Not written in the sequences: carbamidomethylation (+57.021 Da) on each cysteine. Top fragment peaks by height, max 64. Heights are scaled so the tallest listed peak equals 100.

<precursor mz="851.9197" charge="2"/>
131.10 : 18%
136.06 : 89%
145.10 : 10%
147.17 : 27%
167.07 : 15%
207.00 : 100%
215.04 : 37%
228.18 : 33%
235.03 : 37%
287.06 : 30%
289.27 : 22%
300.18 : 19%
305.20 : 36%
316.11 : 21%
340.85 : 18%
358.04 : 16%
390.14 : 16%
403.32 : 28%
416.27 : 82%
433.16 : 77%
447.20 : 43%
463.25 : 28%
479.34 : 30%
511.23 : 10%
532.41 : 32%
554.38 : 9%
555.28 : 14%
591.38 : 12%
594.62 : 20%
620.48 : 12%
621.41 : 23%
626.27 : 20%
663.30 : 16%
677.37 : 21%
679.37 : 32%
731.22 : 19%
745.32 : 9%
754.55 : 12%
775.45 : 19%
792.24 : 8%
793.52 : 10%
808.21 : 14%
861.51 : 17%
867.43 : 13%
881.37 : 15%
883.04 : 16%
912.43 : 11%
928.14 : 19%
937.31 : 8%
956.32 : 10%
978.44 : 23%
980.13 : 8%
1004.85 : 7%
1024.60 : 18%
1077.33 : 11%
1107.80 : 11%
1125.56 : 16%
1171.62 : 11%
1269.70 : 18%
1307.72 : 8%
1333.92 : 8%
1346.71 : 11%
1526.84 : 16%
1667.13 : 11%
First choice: YAEDVFGELFVQASK, probability 99%
Modified residues: none | Elemental formula: C79H115N17O25 | Error: -0.1 ppm | Share of listed intensity explained: 38% | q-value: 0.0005 | Protein match: Wiskott-Aldrich syndrome protein family member (wasf2, A0A8M1P4I3) | Protein positions: 47-61 | Organism: Danio rerio | Order not fixed by the main ion series: Y1-A2, E3-D4, G7-E8, A13-S14
Ions assigned:
131.10 : 18% ?
136.06 : 89% ?
145.10 : 10% ?
147.17 : 27% y1
167.07 : 15% ?
207.00 : 100% a2
215.04 : 37% ?
228.18 : 33% ?
235.03 : 37% b2
287.06 : 30% ?
289.27 : 22% ?
300.18 : 19% ?
305.20 : 36% y3
316.11 : 21% ?
340.85 : 18% ?
358.04 : 16% ?
390.14 : 16% ?
403.32 : 28% ?
416.27 : 82% y4-NH3
433.16 : 77% y4
447.20 : 43% ?
463.25 : 28% ?
479.34 : 30% b4
511.23 : 10% ?
532.41 : 32% y5
554.38 : 9% ?
555.28 : 14% ?
591.38 : 12% ?
594.62 : 20% ?
620.48 : 12% ?
621.41 : 23% ?
626.27 : 20% ?
663.30 : 16% ?
677.37 : 21% ?
679.37 : 32% y6
731.22 : 19% ?
745.32 : 9% ?
754.55 : 12% ?
775.45 : 19% y7-NH3
792.24 : 8% y7
793.52 : 10% ?
808.21 : 14% ?
861.51 : 17% ?
867.43 : 13% ?
881.37 : 15% ?
883.04 : 16% ?
912.43 : 11% ?
928.14 : 19% ?
937.31 : 8% ?
956.32 : 10% ?
978.44 : 23% y9
980.13 : 8% ?
1004.85 : 7% ?
1024.60 : 18% b9
1077.33 : 11% ?
1107.80 : 11% ?
1125.56 : 16% y10
1171.62 : 11% b10
1269.70 : 18% ?
1307.72 : 8% ?
1333.92 : 8% ?
1346.71 : 11% ?
1526.84 : 16% ?
1667.13 : 11% ?

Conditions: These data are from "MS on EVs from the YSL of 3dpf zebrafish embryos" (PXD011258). Sample organism: Danio rerio. The protein sample was treated with trypsin for digestion. The spectra come from LTQ Orbitrap, and fragmentation was by HCD. Fragment masses are of low resolution, good to about 0.5 m/z.